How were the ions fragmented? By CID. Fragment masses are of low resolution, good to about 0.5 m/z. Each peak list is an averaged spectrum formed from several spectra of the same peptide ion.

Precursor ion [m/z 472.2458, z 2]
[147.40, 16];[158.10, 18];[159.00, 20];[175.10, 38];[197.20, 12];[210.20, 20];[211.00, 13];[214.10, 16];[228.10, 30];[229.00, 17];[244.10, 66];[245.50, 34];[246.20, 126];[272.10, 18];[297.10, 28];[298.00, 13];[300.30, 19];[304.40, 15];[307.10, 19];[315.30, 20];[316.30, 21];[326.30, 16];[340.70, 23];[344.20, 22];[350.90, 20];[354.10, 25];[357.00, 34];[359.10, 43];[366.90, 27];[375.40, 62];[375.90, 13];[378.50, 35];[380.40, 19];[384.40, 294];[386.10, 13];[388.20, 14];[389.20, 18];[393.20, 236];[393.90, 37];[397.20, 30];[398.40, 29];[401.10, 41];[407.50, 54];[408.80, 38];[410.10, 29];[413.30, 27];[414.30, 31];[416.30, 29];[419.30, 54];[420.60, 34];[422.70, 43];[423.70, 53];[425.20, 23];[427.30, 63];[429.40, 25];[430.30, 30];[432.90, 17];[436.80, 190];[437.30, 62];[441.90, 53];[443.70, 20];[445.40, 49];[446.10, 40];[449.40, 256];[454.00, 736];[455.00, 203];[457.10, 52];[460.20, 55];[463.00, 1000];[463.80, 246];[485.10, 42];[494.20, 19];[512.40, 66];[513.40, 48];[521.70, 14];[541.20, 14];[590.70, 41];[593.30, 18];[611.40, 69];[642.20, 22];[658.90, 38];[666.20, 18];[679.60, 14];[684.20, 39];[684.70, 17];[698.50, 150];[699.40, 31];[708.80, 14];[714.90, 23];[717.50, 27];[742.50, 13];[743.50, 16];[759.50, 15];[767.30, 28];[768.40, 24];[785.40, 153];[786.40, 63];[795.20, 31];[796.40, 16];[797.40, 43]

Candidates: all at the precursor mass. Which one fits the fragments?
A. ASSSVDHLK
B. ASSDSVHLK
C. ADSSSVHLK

A fits best.

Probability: 99%
Peaks accounted for:
463.00  p-H2O 2+
384.40  y7-H2O 2+
393.20  y7 2+
436.80  y8 2+
785.40  y7
698.50  y6
246.20  b3
611.40  y5
512.40  y4
786.40  y7 13C
797.40  b8
699.40  y6 13C
414.30  b5-H2O
228.10  b3-H2O